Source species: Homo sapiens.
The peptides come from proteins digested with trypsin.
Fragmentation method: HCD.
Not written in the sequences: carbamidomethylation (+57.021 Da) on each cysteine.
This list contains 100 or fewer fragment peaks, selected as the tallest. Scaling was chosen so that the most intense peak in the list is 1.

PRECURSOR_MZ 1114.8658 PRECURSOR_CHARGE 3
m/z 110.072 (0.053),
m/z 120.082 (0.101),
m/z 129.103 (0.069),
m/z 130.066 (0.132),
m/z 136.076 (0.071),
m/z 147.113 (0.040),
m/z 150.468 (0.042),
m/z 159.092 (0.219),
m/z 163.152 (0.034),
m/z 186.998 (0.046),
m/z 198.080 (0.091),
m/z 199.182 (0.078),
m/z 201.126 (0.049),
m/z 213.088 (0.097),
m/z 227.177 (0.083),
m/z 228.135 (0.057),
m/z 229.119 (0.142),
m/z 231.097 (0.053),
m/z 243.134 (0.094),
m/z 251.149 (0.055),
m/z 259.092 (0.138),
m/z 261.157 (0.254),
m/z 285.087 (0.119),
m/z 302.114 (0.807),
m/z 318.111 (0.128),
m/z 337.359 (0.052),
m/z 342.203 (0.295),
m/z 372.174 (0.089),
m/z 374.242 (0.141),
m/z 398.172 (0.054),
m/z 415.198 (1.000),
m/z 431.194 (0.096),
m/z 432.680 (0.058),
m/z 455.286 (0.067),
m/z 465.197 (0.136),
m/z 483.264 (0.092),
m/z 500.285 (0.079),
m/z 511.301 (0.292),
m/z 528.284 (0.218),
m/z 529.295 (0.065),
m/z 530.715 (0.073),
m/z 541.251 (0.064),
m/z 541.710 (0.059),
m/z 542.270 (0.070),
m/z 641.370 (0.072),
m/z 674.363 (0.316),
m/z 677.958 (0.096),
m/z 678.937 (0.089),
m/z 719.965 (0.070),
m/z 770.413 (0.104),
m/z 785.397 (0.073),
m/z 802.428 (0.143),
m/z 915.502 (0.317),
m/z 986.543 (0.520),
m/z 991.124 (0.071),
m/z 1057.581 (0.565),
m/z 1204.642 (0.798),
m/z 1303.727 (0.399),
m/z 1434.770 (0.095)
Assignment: WAILLEEIECTEEEMMMFAALQYHINK (prob. 90%)
Mods: only the fixed ones; Monoisotopic mass: 3341.5481 Da; Explained intensity: 50%; Bond coverage: 10 of 26; Organism: Homo sapiens; Neutral mass: 3341.576 Da; Stretches of unproven order: W1-M17
Peak identities: y1 = 147.113, y2 = 261.157, y3 = 374.242, y4 = 511.301, y5 = 674.363, y6 = 802.428, y7 = 915.502, y8 = 986.543, y9 = 1057.581, y9^2 = 529.295, y10 = 1204.642, y1-18 = 129.103, y6-17 = 785.397, IL-28 internal = 199.182, TE-18 internal = 213.088, IL internal = 227.177, IN internal = 228.135, TE internal = 231.097, LE internal = 243.134, HI internal = 251.149, EE internal = 259.092, LEE internal = 372.174, LQYH internal = 542.270, imm H = 110.072, imm F = 120.082, imm Y = 136.076, imm W = 159.092